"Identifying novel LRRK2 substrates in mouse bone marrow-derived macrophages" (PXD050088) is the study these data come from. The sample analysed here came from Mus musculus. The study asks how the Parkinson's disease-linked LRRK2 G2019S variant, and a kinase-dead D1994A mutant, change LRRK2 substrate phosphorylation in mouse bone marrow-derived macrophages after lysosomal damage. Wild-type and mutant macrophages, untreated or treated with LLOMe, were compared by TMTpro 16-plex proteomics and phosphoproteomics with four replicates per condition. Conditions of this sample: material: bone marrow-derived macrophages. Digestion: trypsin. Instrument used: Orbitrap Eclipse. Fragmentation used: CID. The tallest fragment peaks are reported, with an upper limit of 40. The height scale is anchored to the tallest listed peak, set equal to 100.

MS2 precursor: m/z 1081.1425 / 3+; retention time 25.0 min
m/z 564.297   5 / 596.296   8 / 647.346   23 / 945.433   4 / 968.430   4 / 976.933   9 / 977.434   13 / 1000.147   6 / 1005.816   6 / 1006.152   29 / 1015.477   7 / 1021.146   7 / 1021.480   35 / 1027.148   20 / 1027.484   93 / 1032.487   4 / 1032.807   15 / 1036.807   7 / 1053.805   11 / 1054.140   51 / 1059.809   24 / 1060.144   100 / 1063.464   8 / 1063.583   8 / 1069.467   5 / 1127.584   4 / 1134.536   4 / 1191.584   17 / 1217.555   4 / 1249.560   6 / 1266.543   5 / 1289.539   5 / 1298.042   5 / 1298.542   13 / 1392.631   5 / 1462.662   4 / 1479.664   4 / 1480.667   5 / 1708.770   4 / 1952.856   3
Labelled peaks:
ion	m/z
y6	647.346
y11	1134.536
y14 +GSN	1392.631
y15 +S	1479.664
y18 +GTA	1708.770
y20 +PM(ox)	1952.856
y20^2	976.933
b22^2	1298.042
b8-98	1191.584
b8-98^2	596.296
parent-64^3	1059.809
y20^2 13C	977.434
b22^2 13C	1298.542
y15 13C	1480.667
Peptide call: (tmtpro)-QQNSGRM(ox)S(ph)PM(ox)GTASGSNSPTSDSASVQR (50%) or (tmtpro)-QQNS(ph)GRM(ox)SPM(ox)GTASGSNSPTSDSASVQR (10%)
Too few site-determining ions to place the modification firmly.